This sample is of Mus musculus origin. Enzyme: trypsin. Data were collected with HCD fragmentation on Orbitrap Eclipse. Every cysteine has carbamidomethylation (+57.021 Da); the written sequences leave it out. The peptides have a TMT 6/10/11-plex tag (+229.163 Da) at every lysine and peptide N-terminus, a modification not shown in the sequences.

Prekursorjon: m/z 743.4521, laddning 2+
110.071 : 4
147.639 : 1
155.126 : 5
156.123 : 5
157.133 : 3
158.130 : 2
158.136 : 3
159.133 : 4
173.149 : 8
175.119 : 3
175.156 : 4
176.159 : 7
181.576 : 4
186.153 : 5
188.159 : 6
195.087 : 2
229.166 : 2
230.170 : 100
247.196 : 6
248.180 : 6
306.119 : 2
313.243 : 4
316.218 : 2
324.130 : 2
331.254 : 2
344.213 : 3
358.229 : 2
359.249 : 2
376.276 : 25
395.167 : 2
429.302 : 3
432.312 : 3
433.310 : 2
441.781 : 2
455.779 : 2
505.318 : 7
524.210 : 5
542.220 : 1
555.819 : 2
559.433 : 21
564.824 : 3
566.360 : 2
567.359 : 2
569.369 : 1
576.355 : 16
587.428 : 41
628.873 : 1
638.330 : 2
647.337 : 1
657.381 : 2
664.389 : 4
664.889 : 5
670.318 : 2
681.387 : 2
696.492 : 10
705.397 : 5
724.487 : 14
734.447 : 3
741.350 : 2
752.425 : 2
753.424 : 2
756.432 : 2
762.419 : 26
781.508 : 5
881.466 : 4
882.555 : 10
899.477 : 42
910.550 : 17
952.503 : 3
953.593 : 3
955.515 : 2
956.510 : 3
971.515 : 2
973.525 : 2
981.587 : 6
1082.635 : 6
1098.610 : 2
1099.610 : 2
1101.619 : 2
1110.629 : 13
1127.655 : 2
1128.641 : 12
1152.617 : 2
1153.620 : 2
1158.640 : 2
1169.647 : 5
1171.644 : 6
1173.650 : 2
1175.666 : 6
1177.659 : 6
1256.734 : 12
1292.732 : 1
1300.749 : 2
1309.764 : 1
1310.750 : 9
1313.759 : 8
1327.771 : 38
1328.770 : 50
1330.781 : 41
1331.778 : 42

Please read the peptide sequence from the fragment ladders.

The precursor sits at m/z 743.4521 with charge 2+, so the neutral mass is 1484.890 Da.

y series | from C-terminus | start H2O + H+ (19.018):
y1 376.276: +357.258 = K(+229.16)
y2 505.318: +129.042 = E
y3 576.355: +71.037 = A
y4 705.397: +129.042 = E
y5 762.419: +57.022 = G
y6 899.477: +137.058 = H
MH+ minus the last y ion: 586.42 = K(+229.16) with the terminal +229.16

The b ladder begins at 1.007 (a proton) and is read from the N-terminus:
b1 587.428: +586.421 = K(+229.16) with the terminal +229.16
b2 724.487: +137.059 = H
b3 781.508: +57.021 = G
b4 910.550: +129.042 = E
b5 981.587: +71.037 = A
b6 1110.629: +129.042 = E
From the last b ion to the whole peptide (MH+, less water): 357.26 = K(+229.16)

The spectrum is assigned to KHGEAEK, calculated mass 1484.892 Da.

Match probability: 99%
Assigned peaks: 110.071 = immonium H, 230.170 = tag ion, 306.119 = internal HGE-H2O, 324.130 = internal HGE, 359.249 = y1-NH3, 376.276 = y1, 395.167 = internal HGEA, 455.779 = b4^2, 505.318 = y2, 555.819 = b6^2, 559.433 = a1, 576.355 = y3, 587.428 = b1, 696.492 = a2, 705.397 = y4, 724.487 = b2, 734.447 = precursor-H2O^2, 762.419 = y5, 781.508 = b3, 881.466 = y6-H2O, 882.555 = a4, 899.477 = y6, 910.550 = b4, 953.593 = a5, 981.587 = b5, 1082.635 = a6, 1110.629 = b6